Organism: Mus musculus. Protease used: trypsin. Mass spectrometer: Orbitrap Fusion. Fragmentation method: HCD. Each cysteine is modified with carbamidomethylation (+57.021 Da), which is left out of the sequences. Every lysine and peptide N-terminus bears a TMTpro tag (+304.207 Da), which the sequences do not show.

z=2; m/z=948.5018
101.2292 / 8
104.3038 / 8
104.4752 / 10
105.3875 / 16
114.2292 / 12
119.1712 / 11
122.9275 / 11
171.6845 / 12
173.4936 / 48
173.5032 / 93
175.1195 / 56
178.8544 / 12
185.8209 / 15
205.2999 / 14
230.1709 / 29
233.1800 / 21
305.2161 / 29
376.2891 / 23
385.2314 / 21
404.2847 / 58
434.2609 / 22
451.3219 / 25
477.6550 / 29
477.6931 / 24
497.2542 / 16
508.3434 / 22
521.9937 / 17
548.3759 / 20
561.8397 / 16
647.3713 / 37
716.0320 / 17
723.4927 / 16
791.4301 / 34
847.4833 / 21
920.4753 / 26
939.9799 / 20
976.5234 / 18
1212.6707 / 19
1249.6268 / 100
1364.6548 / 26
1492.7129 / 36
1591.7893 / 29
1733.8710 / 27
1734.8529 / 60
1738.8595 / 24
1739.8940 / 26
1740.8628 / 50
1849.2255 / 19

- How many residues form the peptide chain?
  A total of 14 residues.

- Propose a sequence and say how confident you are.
  VQDTVEESSESILR (very strong)

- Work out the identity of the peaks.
  1249.6268 -> y11, 404.2847 -> b1, 175.1195 -> y1, 647.3713 -> b3, 1492.7129 -> y13, 791.4301 -> y7, 1591.7893 -> b12-NH3, 305.2161 -> tag ion, 920.4753 -> y8, 1364.6548 -> y12, 376.2891 -> a1, 847.4833 -> b5, 939.9799 -> precursor-NH3^2, 976.5234 -> b6

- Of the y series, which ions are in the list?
  y1, y7, y8, y11, y12 and y13.